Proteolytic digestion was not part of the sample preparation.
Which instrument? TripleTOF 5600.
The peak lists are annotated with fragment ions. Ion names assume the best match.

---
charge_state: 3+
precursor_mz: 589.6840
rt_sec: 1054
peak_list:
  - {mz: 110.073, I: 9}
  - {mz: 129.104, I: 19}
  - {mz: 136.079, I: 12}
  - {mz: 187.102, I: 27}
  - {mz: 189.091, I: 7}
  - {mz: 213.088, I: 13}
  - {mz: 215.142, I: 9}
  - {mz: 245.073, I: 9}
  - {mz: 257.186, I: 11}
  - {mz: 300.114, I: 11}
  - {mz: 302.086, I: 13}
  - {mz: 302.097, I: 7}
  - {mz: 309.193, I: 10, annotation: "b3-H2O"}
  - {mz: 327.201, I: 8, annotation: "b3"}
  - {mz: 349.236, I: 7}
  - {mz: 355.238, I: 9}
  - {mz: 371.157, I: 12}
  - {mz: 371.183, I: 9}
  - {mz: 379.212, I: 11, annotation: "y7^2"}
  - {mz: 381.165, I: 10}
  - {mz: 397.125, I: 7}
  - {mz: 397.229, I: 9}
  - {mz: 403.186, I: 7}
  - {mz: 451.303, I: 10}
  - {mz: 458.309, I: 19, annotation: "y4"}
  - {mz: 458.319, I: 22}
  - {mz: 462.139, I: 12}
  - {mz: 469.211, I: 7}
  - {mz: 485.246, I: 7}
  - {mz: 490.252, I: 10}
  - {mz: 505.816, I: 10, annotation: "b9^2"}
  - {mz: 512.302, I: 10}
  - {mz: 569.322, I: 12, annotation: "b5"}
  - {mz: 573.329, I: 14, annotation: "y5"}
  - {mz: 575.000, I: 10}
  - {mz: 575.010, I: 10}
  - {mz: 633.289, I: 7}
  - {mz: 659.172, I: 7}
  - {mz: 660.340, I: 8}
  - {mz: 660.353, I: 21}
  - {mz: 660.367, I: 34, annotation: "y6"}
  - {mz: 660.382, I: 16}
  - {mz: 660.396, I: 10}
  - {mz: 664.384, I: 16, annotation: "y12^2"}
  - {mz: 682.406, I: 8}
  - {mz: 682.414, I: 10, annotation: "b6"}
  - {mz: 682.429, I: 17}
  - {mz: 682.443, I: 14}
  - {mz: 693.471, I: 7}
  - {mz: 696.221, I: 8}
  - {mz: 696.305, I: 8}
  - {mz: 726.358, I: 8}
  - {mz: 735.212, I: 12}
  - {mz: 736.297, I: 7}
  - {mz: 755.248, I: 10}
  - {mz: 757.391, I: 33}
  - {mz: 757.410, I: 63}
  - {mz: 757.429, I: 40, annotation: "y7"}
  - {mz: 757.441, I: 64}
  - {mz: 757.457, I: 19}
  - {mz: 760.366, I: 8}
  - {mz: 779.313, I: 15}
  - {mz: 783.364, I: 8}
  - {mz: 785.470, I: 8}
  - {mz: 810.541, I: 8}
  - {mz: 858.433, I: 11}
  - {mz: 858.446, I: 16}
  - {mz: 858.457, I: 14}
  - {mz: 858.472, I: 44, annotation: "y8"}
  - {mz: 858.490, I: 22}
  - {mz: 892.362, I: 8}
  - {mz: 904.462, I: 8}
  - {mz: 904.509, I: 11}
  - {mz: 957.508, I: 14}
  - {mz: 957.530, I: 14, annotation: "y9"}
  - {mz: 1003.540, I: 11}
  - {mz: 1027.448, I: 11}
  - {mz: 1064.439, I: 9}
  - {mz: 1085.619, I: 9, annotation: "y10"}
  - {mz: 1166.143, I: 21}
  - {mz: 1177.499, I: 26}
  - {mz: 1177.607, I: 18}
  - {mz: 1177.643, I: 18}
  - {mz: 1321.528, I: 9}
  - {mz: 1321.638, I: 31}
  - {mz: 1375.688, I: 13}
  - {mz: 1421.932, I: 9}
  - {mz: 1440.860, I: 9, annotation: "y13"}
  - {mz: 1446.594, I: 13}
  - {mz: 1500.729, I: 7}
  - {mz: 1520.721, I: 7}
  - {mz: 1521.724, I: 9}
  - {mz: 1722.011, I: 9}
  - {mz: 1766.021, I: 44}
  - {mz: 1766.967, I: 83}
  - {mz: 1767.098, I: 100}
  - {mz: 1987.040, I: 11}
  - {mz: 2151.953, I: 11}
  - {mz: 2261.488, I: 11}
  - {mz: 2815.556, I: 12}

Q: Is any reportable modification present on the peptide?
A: Nope.

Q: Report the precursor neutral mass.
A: Taking the proton mass 1.00728 off the m/z and then multiplying by 3 gives 1766.030 Da.

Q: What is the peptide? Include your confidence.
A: TPKLEIKVTPSDAIVR
Estimated confidence: 0.99
Not ruled out: -